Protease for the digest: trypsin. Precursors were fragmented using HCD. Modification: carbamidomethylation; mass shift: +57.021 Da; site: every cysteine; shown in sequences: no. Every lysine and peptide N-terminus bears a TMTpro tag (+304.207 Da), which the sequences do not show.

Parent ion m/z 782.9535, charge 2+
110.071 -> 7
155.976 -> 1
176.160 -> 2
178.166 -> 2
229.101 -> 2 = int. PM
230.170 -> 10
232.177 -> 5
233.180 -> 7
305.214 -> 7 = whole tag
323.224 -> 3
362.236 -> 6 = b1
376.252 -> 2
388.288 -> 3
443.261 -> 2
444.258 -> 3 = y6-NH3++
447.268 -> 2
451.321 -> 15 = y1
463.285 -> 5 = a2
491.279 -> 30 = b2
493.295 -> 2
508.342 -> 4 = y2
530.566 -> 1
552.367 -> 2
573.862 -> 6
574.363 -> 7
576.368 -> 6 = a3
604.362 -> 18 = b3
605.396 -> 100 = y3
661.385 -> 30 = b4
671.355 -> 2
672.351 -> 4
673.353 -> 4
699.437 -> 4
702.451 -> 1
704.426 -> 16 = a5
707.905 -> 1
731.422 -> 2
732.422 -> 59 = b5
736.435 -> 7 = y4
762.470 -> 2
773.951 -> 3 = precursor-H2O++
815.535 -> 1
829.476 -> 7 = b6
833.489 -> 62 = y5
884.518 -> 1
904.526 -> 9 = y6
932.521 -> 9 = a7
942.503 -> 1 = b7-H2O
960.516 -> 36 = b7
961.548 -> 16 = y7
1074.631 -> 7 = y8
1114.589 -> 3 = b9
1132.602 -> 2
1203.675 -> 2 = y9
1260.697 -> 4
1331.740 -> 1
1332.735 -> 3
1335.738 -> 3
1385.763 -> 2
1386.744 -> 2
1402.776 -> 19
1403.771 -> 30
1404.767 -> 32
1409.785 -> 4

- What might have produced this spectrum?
  1. GQ[Deamidated]IGAPMPGK (secure)

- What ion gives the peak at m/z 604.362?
  That's b3 at m/z 604.362, in other words the first 3 residues (GQI), charge 1+.

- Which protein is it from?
  Pyruvate carboxylase, mitochondrial (Pc, Q05920), residues 1110 to 1119 (not unique: other genes encoding it, 1).